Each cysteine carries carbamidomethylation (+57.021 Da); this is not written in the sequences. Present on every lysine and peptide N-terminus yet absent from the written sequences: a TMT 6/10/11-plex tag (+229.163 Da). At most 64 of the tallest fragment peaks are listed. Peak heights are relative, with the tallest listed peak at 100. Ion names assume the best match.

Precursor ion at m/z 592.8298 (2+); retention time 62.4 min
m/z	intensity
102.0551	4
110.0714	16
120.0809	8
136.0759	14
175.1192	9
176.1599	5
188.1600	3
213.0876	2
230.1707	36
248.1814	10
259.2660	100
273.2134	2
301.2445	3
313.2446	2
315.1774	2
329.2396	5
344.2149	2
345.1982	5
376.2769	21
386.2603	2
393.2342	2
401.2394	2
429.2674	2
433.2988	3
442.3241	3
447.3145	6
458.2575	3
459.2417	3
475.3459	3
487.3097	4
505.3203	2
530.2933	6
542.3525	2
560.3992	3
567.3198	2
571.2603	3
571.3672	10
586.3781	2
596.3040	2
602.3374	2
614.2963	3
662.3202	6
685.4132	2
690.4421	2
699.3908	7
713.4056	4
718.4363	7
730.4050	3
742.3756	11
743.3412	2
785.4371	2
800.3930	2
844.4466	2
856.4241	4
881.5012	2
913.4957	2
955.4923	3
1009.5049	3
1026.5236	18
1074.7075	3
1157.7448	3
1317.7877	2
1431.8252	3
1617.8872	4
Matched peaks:
175.1192 → y1 +R
614.2963 → y4 +FYE
743.3412 → y5 +E
856.4241 → y6 +I
329.2396 → b1 +V
442.3241 → b2 +I
571.3672 → b3 +E
718.4363 → b4 +F
881.5012 → b5 +Y
301.2445 → a1
690.4421 → a4
102.0551 → Imm-E
120.0809 → Imm-F
136.0759 → Imm-Y
230.1707 → cleaved tag
Sequences that fit:
1) VIEFYER | almost certain, 99%
Mods: only the fixed ones; Calculated monoisotopic mass: 1183.6440 Da; Precursor error: +0.9 ppm; Backbone bonds with an ion: 6 of 6; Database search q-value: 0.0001; Protein: Aryl-phospho-beta-D-glucosidase BglH (bglH, P40740); Organism: Bacillus subtilis

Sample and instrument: The sample originates from Bacillus subtilis PY79. The sample: strain: PY79; material: mature spores; extract: high pH reversed-phase peptide fraction; fraction: 3. Proteolytic enzyme: trypsin. Data were collected on Orbitrap Fusion.